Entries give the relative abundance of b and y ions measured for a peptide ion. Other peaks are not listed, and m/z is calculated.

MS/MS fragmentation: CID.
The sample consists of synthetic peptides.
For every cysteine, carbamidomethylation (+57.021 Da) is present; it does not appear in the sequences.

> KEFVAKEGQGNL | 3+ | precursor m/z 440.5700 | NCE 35
132.102	6	y1
203.110	1	b3^2
246.145	3	y2
258.145	1	b2
288.163	7	b5^2
303.166	5	y3
352.211	15	b6^2
373.196	2	y7^2
405.213	6	b3
408.714	26	y8^2
416.732	9	b7^2
431.225	58	y4
445.243	1	b8^2
458.248	1	y9^2
488.246	2	y5
504.282	8	b4
509.272	33	b9^2
531.783	1	y10^2
537.783	15	b10^2
575.319	11	b5
596.304	100	y11^2
617.289	4	y6
703.414	1	b6
745.384	1	y7
889.478	1	b8
1062.558	1	y10

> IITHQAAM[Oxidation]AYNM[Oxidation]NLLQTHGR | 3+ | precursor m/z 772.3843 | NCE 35
227.175	3	b2
232.140	10	y2
233.145	1	b4^2
297.174	2	b5^2
328.223	6	b3
356.198	7	y6^2
368.211	7	b7^2
369.199	23	y3
412.741	17	y7^2
465.282	13	b4
470.247	61	y4
477.247	15	b9^2
543.280	15	y9^2
593.341	23	b5
598.306	64	y5
600.301	21	y10^2
664.378	43	b6
681.833	26	y11^2
689.318	34	b12^2
711.390	100	y6
717.351	24	y12^2
735.415	36	b7
746.340	37	b13^2
790.869	12	y13^2
802.882	38	b14^2
824.474	23	y7
826.388	39	y14^2
859.424	6	b15^2
861.906	63	y15^2
882.450	17	b8
923.453	18	b16^2
925.935	55	y16^2
938.517	26	y8
953.487	19	b9
994.465	27	y17^2
1042.506	20	b18^2
1071.017	4	b19^2
1085.552	17	y9
1101.531	10	y19^2
1116.551	27	b10
1199.595	20	y10
1230.594	6	b11
1362.658	2	y11
1433.695	1	y12
1491.672	1	b13
1604.756	2	b14

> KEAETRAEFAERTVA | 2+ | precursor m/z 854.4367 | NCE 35
258.145	1	b2
290.171	1	y3
329.182	1	b3
397.214	1	y7^2
446.272	13	y4
458.225	4	b4
458.230	4	b8^2
531.764	1	b9^2
567.283	6	b10^2
575.304	3	y10^2
575.315	3	y5
625.828	50	y11^2
631.804	3	b11^2
646.352	2	y6
690.349	3	y12^2
709.855	16	b12^2
715.373	4	b6
725.868	100	y13^2
786.410	5	b7
790.389	14	y14^2
793.420	34	y7
809.913	34	b14^2
915.453	22	b8
922.463	5	y8
993.500	15	y9
1062.521	3	b9
1133.559	4	b10
1149.601	1	y10
1250.649	5	y11
1262.601	19	b11
1450.729	1	y13
1519.750	1	b13

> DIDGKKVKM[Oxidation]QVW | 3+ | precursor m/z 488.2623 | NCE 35
205.097	19	y1
229.118	9	b2
265.134	1	b5^2
304.166	2	y2
329.182	1	b6^2
344.145	2	b3
354.181	1	y5^2
378.716	1	b7^2
401.167	1	b4
403.715	1	y6^2
432.224	2	y3
442.764	2	b8^2
516.281	15	b9^2
529.262	3	b5
531.810	2	y8^2
560.321	15	y9^2
579.260	3	y4
580.311	6	b10^2
617.834	100	y10^2
629.845	72	b11^2
657.357	3	b6
674.376	1	y11^2
707.354	2	y5
756.425	2	b7
806.423	1	y6
884.520	1	b8
934.518	1	y7
1031.555	1	b9
1159.614	1	b10

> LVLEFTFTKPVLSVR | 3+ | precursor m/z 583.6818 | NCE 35
175.119	1	y1
213.160	6	b2
237.655	1	y4^2
274.187	1	y2
287.190	1	y5^2
326.244	1	b3
335.716	4	y6^2
361.219	1	y3
399.763	1	y7^2
450.287	1	y8^2
455.286	2	b4
474.303	2	y4
523.821	2	y9^2
540.310	3	b9^2
573.372	1	y5
574.345	4	y10^2
588.837	1	b10^2
602.355	1	b5
638.371	1	b11^2
647.880	8	y11^2
670.425	8	y6
694.913	1	b12^2
703.403	2	b6
712.401	11	y12^2
738.429	1	b13^2
768.943	100	y13^2
798.520	1	y7
818.477	3	y14^2
850.471	1	b7
899.567	1	y8
951.519	1	b8
1046.636	1	y9
1079.614	1	b9
1176.666	1	b10
1294.752	1	y11

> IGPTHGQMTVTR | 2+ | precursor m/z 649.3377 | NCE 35
268.166	1	b3
276.167	4	y2
282.150	1	b6^2
346.180	1	b7^2
368.195	1	y6^2
369.213	1	b4
375.235	5	y3
462.224	2	b9^2
465.235	57	y8^2
476.283	10	y4
506.272	29	b5
511.758	4	b10^2
515.759	9	y9^2
562.282	2	b11^2
563.294	6	b6
564.285	92	y10^2
592.796	77	y11^2
607.323	12	y5
691.352	5	b7
735.382	14	y6
792.403	100	y7
822.393	6	b8
923.440	3	b9
929.462	46	y8
1022.509	6	b10
1030.510	10	y9
1123.556	4	b11
1127.563	2	y10
1184.584	1	y11

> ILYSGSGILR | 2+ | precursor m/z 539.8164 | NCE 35
175.119	1	y1
227.175	28	b2
288.203	3	y2
301.685	1	y6^2
345.201	6	y7^2
390.239	8	b3
401.287	1	y3
426.732	18	y8^2
458.309	6	y4
477.271	7	b4
483.274	3	y9^2
534.292	1	b5
545.341	4	y5
602.362	19	y6
621.324	2	b6
678.346	1	b7
689.394	29	y7
791.430	2	b8
852.457	100	y8
904.514	2	b9
965.541	3	y9

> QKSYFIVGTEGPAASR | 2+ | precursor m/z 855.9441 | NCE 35
257.161	1	b2
262.151	3	y2
333.188	6	y3
344.193	3	b3
404.225	1	y4
423.209	1	y9^2
462.253	2	b8^2
501.278	11	y5
507.256	3	b4
529.285	1	y11^2
558.299	56	y6
577.298	1	b10^2
654.325	2	b5
654.335	2	b12^2
684.351	6	y13^2
687.342	23	y7
689.854	1	b13^2
725.372	13	b14^2
727.867	4	y14^2
767.409	17	b6
788.390	15	y8
791.915	14	y15^2
845.411	100	y9
866.477	9	b7
923.499	5	b8
944.480	94	y10
1024.546	7	b9
1057.564	46	y11
1153.589	16	b10
1204.632	28	y12
1210.610	6	b11
1367.695	11	y13
1378.700	1	b13
1449.737	5	b14
1454.727	37	y14
1536.769	3	b15
1582.822	1	y15

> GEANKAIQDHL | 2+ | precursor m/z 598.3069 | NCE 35
187.071	9	b2
258.108	7	b3
269.161	22	y2
286.145	1	b6^2
313.169	1	y5^2
372.151	8	b4
384.188	18	y3
412.735	4	y7^2
464.230	1	b9^2
469.756	18	y8^2
500.246	9	b5
505.275	83	y9^2
512.246	31	y4
532.760	100	b10^2
569.796	8	y10^2
571.283	26	b6
625.330	37	y5
684.367	29	b7
696.367	77	y6
812.426	17	b8
824.462	19	y7
927.453	36	b9
938.505	8	y8
1009.543	4	y9
1064.512	1	b10

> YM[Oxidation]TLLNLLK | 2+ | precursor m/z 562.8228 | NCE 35
244.166	1	y4^2
260.197	6	y2
311.106	30	b2
357.250	1	y6^2
373.281	4	y3
412.154	7	b3
481.291	7	y8^2
487.324	13	y4
525.238	7	b4
600.408	21	y5
638.322	3	b5
713.492	17	y6
752.365	2	b6
814.540	100	y7
865.449	6	b7
961.575	10	y8
978.533	7	b8

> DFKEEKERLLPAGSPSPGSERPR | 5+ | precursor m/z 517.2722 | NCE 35
175.119	5	y1
186.443	1	y4^3
196.102	1	b3^2
214.640	1	y3^2
215.454	2	y5^3
234.461	1	y6^3
263.103	4	b2
266.812	5	y7^3
272.172	2	y2
279.161	1	y4^2
325.145	1	b5^2
328.174	58	y9^3
351.188	4	y6^2
357.184	4	y10^3
376.191	5	y11^3
389.193	2	b6^2
391.198	9	b3
392.540	2	b9^3
399.714	45	y7^2
399.871	45	y12^3
428.273	3	y3
430.235	9	b10^3
432.221	14	y13^3
443.230	23	y8^2
453.714	9	b7^2
462.586	12	b11^3
486.265	28	b12^3
491.757	100	y9^2
505.272	20	b13^3
507.611	20	y15^3
520.240	2	b4
557.315	8	y4
559.645	12	y16^3
563.784	28	y11^2
588.306	9	b9^2
595.644	12	b16^3
599.302	8	y12^2
644.848	16	b10^2
645.357	16	y18^3
647.829	12	y13^2
649.283	9	b5
676.013	3	b19^3
688.371	3	y19^3
693.375	2	b11^2
701.369	3	y6
704.371	3	y14^2
719.027	3	b20^3
728.893	26	b12^2
731.385	2	y20^3
757.404	39	b13^2
777.378	1	b6
798.422	1	y7
800.920	43	b14^2
803.412	2	b22^3
849.446	1	b15^2
885.454	1	y8
892.963	1	b16^2
903.484	1	y17^2
906.420	1	b7
941.489	1	b17^2
967.532	1	y18^2
970.000	1	b18^2
982.506	1	y9
1013.516	1	b19^2
1032.053	1	y19^2
1062.521	1	b8
1069.538	1	y10
1078.037	1	b20^2
1126.560	1	y11
1175.605	1	b9
1288.690	1	b10

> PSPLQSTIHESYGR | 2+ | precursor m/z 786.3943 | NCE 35
232.140	1	y2
282.145	1	b3
395.204	4	y3
395.229	4	b4
431.214	1	y7^2
481.259	1	b9^2
481.738	1	y8^2
482.236	8	y4
523.287	3	b5
525.254	1	y9^2
589.283	3	y10^2
589.296	3	b11^2
610.320	1	b6
611.278	8	y5
645.826	3	y11^2
694.352	100	y12^2
699.338	1	b13^2
711.367	1	b7
737.868	13	y13^2
748.337	20	y6
824.451	1	b8
861.421	7	y7
961.510	4	b9
962.469	9	y8
1049.501	21	y9
1090.553	4	b10
1177.560	12	y10
1177.585	12	b11
1290.644	1	y11
1340.648	1	b12
1387.696	3	y12
1397.670	1	b13
1474.729	1	y13

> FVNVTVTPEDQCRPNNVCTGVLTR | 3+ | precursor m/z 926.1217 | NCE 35
273.174	3	y5^2
276.167	1	y2
323.698	1	y6^2
361.187	62	b3
389.251	8	y3
403.713	2	y7^2
453.247	1	y8^2
460.255	73	b4
488.319	2	y4
545.341	8	y5
561.303	62	b5
615.817	12	y11^2
646.388	8	y6
660.372	77	b6
761.419	100	b7
773.870	25	b13^2
773.883	25	y13^2
806.419	30	y7
822.396	2	b14^2
879.417	5	b15^2
895.425	45	y15^2
905.487	18	y8
936.439	1	b16^2
959.947	10	y16^2
985.973	8	b17^2
987.515	7	b9
1019.530	2	y9
1065.988	3	b18^2
1102.542	3	b10
1116.512	3	b19^2
1230.600	22	b11
1230.626	22	y11
1315.145	1	y23^2
1386.727	1	y12
1390.631	8	b12
1546.732	4	b13
1546.758	4	y13

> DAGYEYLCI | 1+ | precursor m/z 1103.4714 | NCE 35
405.217	2	y3
407.156	1	b4
536.199	4	b5
568.280	9	y4
697.323	18	y5
699.262	25	b6
812.346	100	b7
860.386	2	y6
917.407	6	y7
972.377	82	b8
988.444	1	y8